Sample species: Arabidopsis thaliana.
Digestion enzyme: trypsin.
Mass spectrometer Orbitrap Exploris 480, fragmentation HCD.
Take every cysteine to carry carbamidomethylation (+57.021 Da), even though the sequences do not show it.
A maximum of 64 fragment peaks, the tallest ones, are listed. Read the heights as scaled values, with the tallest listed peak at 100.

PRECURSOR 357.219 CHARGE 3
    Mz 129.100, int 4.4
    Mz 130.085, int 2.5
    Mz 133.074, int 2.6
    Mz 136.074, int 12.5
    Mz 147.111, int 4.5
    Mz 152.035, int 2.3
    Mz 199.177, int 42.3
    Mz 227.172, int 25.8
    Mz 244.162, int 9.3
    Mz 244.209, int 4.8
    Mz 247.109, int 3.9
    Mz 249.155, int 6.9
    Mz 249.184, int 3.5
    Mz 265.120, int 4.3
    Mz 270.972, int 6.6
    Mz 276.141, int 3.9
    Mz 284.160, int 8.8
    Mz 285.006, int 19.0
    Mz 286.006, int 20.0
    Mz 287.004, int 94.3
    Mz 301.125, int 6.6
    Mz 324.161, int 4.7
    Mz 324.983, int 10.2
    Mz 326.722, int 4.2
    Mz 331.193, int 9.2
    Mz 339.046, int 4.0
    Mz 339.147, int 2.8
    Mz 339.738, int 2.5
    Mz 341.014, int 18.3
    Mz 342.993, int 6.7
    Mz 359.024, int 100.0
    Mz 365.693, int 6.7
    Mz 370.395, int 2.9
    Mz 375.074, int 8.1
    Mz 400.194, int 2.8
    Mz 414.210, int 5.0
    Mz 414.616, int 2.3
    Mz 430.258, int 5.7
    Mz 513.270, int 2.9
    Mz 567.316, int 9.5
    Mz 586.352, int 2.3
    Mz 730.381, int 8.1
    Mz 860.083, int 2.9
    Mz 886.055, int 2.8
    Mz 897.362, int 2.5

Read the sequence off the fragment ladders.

The precursor ion (m/z 357.219, charge 3+) has a neutral mass of 1068.635 Da.

The y-ion series, read from the C-terminus, with a start of 19.018 (water plus a proton):
y1 147.111: +128.093 = K
y2 244.162: +97.051 = P
y3 331.193: +87.031 = S
y4 430.258: +99.065 = V
y5 567.316: +137.058 = H
y6 730.381: +163.065 = Y
MH+ exceeds the last y ion by 339.26, corresponding to residues not identified by this step

Sequence with mass gaps: <gap 339.26>YHVSPK.

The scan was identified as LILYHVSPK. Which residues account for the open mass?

Gap 339.26 -> LIL (339.252)
Its calculated mass is 1068.633 Da, and the precursor gives 1068.635.

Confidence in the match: 99%
Matched peaks:
129.10	y1-H2O
130.09	y1-NH3
136.07	immonium Y
147.11	y1
199.18	a2
227.17	b2
244.16	y2
284.16	y5++
324.16	int. HVS
331.19	y3
365.69	y6++
400.19	int. YHV
414.21	int. LYH
430.26	y4
567.32	y5
730.38	y6